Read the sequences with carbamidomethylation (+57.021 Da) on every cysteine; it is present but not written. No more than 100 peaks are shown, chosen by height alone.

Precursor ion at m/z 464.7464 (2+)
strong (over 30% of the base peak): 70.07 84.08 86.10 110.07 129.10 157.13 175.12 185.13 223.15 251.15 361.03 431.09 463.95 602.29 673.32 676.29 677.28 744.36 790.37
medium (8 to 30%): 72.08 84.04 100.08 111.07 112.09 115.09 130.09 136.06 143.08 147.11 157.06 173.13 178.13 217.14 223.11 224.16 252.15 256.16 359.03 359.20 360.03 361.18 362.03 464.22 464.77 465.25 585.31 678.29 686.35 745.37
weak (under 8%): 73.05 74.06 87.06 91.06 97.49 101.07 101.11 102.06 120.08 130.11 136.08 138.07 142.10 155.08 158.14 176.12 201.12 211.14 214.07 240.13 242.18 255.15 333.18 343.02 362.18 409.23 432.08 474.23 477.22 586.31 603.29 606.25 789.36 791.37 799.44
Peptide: ALAAGADSPR (prob. 99%)
Modifications: none
Elemental formula: C38H65N13O14
Monoisotopic mass: 927.4774 Da
Bond coverage: 6 of 9
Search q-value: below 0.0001
Residues the ladder does not order: A1-L2, G5-A6, S8-P9
Annotation:
175.12  y1
359.20  y3
474.23  y4
602.29  y6
673.32  y7
744.36  y8
185.13  b2
256.16  b3
255.15  y2-17
157.13  a2
70.07  immonium P
86.10  immonium L/I
112.09  immonium R-17
158.14  a2 13C
176.12  y1 13C
603.29  y6 13C
745.37  y8 13C

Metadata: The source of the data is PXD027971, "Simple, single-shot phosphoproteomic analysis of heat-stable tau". Species in the dataset: Macaca mulatta and Rattus norvegicus. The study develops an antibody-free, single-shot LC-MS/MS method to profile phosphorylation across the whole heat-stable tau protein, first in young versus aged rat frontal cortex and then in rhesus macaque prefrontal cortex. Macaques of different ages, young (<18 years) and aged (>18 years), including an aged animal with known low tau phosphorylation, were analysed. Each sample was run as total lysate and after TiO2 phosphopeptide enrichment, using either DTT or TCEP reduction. Recorded for this sample: material: dorsolateral prefrontal cortex; time: 28.6 years of age; age group: aged; extract: heat-stable fraction, total lysate (unenriched). Peptides were produced with trypsin as the protease. Mass spectrometer used: Q Exactive.